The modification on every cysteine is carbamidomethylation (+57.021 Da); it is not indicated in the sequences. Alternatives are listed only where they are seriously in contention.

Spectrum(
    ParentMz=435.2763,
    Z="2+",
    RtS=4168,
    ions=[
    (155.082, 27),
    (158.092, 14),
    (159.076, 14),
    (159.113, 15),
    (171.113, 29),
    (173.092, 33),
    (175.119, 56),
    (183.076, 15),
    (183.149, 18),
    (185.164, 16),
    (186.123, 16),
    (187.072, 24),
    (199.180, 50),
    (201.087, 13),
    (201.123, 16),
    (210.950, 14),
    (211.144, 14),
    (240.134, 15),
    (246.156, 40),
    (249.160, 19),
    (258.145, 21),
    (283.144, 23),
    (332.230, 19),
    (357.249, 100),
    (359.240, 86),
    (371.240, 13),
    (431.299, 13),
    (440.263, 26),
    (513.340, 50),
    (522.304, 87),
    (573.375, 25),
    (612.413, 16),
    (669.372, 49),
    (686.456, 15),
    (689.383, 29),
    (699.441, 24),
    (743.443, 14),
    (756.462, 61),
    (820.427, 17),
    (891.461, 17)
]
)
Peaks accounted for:
357.25,y3
756.46,y8
513.34,y5
171.11,b2
699.44,y7
258.15,b3
612.41,y6
240.13,b3-18
First choice: LGSVGVPIK (99%)
Calculated mass: 868.5382 Da
Precursor mass error: -0.2 ppm
Backbone bonds with an ion: 5 of 8
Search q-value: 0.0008
Measured neutral mass: 868.538 Da

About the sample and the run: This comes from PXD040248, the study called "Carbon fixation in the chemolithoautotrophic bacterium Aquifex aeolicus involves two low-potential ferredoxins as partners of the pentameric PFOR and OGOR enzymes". Sample from Aquifex aeolicus. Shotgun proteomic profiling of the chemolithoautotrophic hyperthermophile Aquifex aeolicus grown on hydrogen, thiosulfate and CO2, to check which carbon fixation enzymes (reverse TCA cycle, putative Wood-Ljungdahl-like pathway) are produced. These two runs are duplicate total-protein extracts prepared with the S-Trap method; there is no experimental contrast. Recorded for this sample: strain: VF5; material: cells; medium: SME mineral medium with thiosulfate under H2/CO2; time: late exponential phase; extract: total protein extract (5% SDS), S-Trap digestion. The protease here was trypsin. Run on Q Exactive, fragmented with HCD.